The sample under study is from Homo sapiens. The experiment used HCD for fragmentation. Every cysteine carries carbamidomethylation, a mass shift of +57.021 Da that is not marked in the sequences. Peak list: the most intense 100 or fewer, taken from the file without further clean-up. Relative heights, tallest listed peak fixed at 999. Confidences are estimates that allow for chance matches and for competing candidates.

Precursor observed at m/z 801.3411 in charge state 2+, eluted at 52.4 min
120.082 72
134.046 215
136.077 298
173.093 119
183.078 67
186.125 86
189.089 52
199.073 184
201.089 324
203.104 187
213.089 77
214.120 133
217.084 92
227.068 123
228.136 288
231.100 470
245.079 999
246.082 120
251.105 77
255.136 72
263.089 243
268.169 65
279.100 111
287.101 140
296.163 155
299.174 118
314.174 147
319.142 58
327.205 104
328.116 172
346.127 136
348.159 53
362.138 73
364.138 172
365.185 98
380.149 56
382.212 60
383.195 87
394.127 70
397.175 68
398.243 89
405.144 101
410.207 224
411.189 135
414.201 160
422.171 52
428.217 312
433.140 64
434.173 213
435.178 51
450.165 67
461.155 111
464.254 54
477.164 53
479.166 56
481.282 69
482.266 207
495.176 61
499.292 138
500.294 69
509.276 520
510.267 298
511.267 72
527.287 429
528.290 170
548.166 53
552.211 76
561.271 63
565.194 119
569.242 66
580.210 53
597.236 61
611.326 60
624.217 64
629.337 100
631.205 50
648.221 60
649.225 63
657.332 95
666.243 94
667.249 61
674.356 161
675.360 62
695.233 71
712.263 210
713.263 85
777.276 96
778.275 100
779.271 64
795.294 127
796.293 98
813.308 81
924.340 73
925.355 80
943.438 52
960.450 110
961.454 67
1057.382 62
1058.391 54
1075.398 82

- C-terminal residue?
  D (aspartate).

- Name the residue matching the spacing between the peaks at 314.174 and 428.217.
  The peaks are 114.043 apart, matching asparagine (N) with residue mass 114.043.

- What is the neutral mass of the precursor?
  1600.668 Da, which is the difference m/z − 1.00728 multiplied by 2.

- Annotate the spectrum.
  imm F 120.082; y1+ 134.046; imm Y 136.077; a2+ 173.093; b2-H2O+ 183.078; int(NV-CO) 186.125; int(DT-CO) 189.089; int(DT-H2O) 199.073; b2+ 201.089; int(TE-CO) 203.104; int(TE-H2O) 213.089; int(NV) 214.120; int(DT) 217.084; int(LN) 228.136; int(TE) 231.100; y2-H2O+ 245.079; y2-H2O+ 13C 246.082; int(DY-CO) 251.105; y2+ 263.089; int(DY) 279.100; int(GND) 287.101; b3-H2O+ 296.163; int(ALN) 299.174; b3+ 314.174; int(FGN) 319.142; int(LNV) 327.205; y3-H2O+ 346.127; int(YDT-H2O) 362.138; y3+ 364.138; int(YDT) 380.149; int(DYD) 394.127; int(ALNV) 398.243; b4-H2O+ 410.207; b4-NH3+ 411.189; b4+ 428.217; int(FGND) 434.173; int(FGND) 13C 435.178; int(GNDY) 450.165; y4-H2O+ 461.155; y4+ 479.166; int(DYDT) 495.176; a5+ 499.292; a5+ 13C 500.294; b5-H2O+ 509.276; b5+ 527.287; b5+ 13C 528.290; y5-H2O+ 624.217; b6-NH3+ 657.332; b6+ 674.356; b6+ 13C 675.360; b9+ 960.450; b9+ 13C 961.454; y9-H2O+ 1057.382; y9-H2O+ 13C 1058.391; y9+ 1075.398

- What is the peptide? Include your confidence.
    EALNVFGNDYDTED, 99%

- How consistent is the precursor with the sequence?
  That is an error of +9.2 ppm, since the calculated m/z is 801.3337.